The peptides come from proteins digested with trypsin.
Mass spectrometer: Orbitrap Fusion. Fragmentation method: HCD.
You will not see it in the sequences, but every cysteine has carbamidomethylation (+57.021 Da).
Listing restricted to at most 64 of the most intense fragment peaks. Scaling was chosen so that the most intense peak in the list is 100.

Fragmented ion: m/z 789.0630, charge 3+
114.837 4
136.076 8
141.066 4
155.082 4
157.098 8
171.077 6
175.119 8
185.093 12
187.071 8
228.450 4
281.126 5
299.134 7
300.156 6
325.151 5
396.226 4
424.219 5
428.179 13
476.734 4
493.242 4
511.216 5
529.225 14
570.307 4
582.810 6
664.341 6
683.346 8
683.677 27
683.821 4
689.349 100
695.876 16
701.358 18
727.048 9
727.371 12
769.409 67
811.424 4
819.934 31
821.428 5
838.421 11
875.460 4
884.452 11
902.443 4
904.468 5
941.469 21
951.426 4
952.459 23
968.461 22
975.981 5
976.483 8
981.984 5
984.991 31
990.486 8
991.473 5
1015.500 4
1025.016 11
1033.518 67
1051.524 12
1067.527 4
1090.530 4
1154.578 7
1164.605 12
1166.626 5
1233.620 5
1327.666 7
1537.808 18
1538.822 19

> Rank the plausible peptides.
* ADIPSNETPLYLVNHGESGPVR, near certain

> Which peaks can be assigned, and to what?
immonium Y at 136.076 | GP internal at 155.082 | PS-28 internal at 157.098 | y1 at 175.119 | PS internal at 185.093 | b2 at 187.071 | PSN-18 internal at 281.126 | PSN internal at 299.134 | b3 at 300.156 | PSNE internal at 428.179 | y9(2+) at 476.734 | PSNET internal at 529.225 | y11(2+) at 582.810 | y12(2+) at 664.341 | y7-18 at 683.346 | y19(3+) at 689.349 | y7 at 701.358 | y14(2+) at 769.409 | y15-17(2+) at 811.424 | y15(2+) at 819.934 | y8 at 838.421 | y16(2+) at 884.452 | y17(2+) at 941.469 | y9 at 952.459 | y18-18(2+) at 975.981 | y18-17(2+) at 976.483 | y18(2+) at 984.991 | y19-17(2+) at 1025.016 | y19(2+) at 1033.518 | y10 at 1051.524 | y11 at 1164.605 | y12 at 1327.666 | y14 at 1537.808 | y14 isotope at 1538.822